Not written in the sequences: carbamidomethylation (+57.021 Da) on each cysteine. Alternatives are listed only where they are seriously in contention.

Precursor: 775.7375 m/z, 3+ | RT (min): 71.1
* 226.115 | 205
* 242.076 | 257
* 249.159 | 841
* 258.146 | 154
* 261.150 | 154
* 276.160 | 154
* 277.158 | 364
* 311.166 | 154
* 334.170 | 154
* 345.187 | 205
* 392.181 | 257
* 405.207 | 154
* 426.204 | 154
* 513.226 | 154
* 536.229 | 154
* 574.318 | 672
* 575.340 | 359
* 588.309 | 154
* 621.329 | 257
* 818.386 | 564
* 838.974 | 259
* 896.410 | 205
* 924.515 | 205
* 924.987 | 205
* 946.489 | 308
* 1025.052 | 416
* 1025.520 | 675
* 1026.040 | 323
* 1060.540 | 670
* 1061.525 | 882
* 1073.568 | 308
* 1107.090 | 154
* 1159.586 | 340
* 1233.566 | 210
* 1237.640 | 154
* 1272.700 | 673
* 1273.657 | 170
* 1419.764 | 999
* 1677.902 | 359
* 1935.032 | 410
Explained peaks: {"345.187": "y6++", "818.386": "y7+", "946.489": "y8+", "1060.540": "y9+", "1159.586": "y10+", "1272.700": "y11+", "1419.764": "y12+", "1025.052": "y19++", "277.158": "b2+", "392.181": "b3+", "536.229": "b5+", "1025.520": "b19++", "249.159": "a2+", "258.146": "internal-KE"}
Best hit: LYDSGIASVFLVNKEDGQLTR
How sure: 99%
PTMs: none
Monoisotopic mass: 2324.2012 Da
Error: -4.5 ppm
Share of listed intensity explained: 49%
Backbone bonds with an ion: 11 of 20

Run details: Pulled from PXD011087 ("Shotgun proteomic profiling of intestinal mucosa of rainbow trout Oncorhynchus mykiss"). Species of origin: Oncorhynchus mykiss. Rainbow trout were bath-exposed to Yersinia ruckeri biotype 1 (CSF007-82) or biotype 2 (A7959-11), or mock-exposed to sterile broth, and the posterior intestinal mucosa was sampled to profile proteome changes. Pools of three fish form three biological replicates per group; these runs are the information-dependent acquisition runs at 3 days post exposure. Conditions of this sample: material: posterior intestinal mucosa; treatment: mock exposure (sterile tryptic soya broth); time: 3 days post exposure; extract: FASP tryptic digest. The enzyme used for digestion was trypsin. Spectra from TripleTOF 5600.